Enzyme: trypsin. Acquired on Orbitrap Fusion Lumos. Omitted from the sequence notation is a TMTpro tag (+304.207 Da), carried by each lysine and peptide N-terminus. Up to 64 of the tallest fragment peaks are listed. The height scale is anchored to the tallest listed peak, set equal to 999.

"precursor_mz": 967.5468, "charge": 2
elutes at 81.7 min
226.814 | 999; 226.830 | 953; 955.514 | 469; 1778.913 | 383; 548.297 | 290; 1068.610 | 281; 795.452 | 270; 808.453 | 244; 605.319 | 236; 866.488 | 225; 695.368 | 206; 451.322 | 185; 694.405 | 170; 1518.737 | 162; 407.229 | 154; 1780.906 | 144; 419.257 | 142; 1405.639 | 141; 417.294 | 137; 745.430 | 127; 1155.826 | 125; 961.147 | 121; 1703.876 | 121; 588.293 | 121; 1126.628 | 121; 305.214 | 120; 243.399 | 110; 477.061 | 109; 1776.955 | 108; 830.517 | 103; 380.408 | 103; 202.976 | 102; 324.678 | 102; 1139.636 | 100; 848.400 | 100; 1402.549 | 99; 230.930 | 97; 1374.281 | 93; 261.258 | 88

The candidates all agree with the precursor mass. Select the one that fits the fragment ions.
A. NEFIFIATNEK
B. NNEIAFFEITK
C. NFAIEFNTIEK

The answer is NEFIFIATNEK, option A.

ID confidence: confident
Fragment matches: cleaved tag 305.214, b(1) 419.257, y(1) 451.322, b(2) 548.297, y(3) 694.405, b(3) 695.368, y(4) 795.452, b(4) 808.453, y(5) 866.488, b(5) 955.514, b(6) 1068.610, y(7) 1126.628, b(7) 1139.636
Probable second peptide in the scan: LLASAAQENEPFWR (2+, m/z 968.52): y(4) 605.319, y(6) 848.400, y(12) 1405.639, y(13) 1518.737